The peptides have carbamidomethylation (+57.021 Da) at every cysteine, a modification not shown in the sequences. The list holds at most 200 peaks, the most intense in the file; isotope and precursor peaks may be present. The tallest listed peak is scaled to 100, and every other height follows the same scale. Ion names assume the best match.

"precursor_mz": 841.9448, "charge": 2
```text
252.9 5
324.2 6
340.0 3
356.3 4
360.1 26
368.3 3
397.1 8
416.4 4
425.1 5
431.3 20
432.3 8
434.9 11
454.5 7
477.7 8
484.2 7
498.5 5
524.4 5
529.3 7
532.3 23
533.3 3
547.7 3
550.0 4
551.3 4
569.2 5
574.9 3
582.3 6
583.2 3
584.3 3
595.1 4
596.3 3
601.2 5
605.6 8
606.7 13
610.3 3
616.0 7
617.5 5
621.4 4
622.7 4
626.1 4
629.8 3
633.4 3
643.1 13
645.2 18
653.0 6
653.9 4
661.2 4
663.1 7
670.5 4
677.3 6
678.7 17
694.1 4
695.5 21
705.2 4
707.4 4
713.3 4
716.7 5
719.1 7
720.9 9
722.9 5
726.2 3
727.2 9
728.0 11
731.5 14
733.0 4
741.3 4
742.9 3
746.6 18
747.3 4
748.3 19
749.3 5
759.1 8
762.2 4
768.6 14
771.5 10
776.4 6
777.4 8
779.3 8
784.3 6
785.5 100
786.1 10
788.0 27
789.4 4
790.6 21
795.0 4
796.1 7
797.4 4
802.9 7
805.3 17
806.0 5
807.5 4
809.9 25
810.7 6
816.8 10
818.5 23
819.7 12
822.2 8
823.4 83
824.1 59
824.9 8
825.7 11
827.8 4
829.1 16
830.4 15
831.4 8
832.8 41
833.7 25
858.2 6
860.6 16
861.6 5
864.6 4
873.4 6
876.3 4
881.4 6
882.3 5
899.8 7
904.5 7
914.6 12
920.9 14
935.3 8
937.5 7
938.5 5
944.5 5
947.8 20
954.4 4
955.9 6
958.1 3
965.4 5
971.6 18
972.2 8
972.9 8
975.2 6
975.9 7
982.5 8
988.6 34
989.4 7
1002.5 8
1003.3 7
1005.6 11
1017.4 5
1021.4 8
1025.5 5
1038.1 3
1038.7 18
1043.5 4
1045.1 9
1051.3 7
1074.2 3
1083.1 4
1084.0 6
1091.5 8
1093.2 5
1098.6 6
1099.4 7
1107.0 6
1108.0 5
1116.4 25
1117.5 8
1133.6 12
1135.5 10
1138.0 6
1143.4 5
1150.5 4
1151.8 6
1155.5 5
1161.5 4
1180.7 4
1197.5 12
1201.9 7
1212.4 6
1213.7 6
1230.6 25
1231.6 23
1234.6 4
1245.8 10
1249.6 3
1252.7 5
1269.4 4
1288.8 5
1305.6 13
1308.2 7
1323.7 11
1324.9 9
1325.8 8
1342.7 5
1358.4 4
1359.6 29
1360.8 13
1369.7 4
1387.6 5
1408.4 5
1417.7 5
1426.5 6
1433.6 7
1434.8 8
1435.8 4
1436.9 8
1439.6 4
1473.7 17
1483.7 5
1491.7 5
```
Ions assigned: 360.1: y3 +QGR; 431.3: y4 +A; 532.3: y5 +T; 645.2: y6 +L; 746.6: y7 +T; 860.6: y8 +N; 988.6: y9 +Q; 1116.4: y10 +Q; 1230.6: y11 +N; 1359.6: y12 +E; 785.5: y14(2+) +PL; 324.2: b3 +LPL; 695.5: b6 +ENQ; 823.4: b7 +Q; 937.5: b8 +N; 1252.7: b11 +TLT; 1323.7: b12 +A; 1098.6: y10-H2O; 677.3: b6-H2O; 805.3: b7-H2O; 1133.6: b10-H2O; 1234.6: b11-H2O; 1305.6: b12-H2O; 1434.8: b13-NH3; 1491.7: b14-NH3; 832.8: parent-H2O(2+); 533.3: y5 isotope; 861.6: y8 isotope; 938.5: b8 isotope; 989.4: y9 isotope; 1117.5: y10 isotope; 1231.6: y11 isotope; 1324.9: b12 isotope; 1360.8: y12 isotope; 1435.8: b13-NH3 isotope
Best hit: LPLENQQNTLTAQGR [near certain, 99%]
PTMs: none; Formula: C70H119N23O25; Intensity explained: 34%; Protein: Pectinesterase (KP509_01G014900, A0A8T2VIB8); Protein positions: 466-480; Measured neutral mass: 1681.875 Da

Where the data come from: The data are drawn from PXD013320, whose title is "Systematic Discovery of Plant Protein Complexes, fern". This sample is of Ceratopteris richardii origin. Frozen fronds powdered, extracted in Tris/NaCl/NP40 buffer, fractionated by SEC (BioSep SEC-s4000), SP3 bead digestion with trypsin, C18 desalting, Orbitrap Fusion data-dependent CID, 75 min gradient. Experimental condition: run type: fraction series; material: frond extract; extract: native extract, size exclusion chromatography. Protein cleavage by trypsin. The measurements were made on Orbitrap Fusion. The fragment scans are low resolution (about ±0.5 m/z).